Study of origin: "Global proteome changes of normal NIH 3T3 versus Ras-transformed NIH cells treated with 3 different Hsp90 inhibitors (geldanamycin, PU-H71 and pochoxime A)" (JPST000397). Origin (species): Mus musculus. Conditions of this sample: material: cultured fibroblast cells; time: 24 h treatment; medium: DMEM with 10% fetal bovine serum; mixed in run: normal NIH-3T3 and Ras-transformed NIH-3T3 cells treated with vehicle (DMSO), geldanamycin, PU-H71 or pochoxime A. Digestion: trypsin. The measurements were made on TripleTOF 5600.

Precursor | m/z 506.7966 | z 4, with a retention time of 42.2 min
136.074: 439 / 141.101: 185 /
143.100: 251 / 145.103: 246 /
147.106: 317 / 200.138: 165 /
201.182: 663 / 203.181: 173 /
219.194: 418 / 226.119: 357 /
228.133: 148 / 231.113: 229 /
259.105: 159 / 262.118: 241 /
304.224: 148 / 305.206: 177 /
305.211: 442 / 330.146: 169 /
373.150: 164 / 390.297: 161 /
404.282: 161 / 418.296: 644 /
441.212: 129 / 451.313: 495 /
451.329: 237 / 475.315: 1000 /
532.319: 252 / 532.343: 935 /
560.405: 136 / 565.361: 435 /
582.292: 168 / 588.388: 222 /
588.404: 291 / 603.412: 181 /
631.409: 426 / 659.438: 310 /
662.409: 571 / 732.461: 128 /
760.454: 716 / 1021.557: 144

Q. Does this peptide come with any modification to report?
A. Yes, it has an iTRAQ 8-plex tag on the N-terminus and an iTRAQ 8-plex tag on K13.

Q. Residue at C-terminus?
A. Lysine, K.

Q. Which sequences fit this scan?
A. [iTRAQ8plex]-LGGVEFNIDLPNK[iTRAQ8plex] (very high)

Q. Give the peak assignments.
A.
mz,ion
200.138,internal NI-CO
228.133,internal NI
262.118,internal FN
305.211,cleaved tag
390.297,a1
418.296,b1
451.313,y1
475.315,b2
532.343,b3
565.361,y2
603.412,a4
631.409,b4
662.409,y3
760.454,b5
1021.557,b7

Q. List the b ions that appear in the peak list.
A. b1, b2, b3, b4, b5 and b7.

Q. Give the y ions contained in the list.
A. y1, y2 and y3.

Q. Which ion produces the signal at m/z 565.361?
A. For m/z 565.361, the assignment is y2: the last 2 residues (NK), charge 1+.

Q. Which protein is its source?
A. Copper transport protein ATOX1 (Atox1, O08997), residues 26 to 38.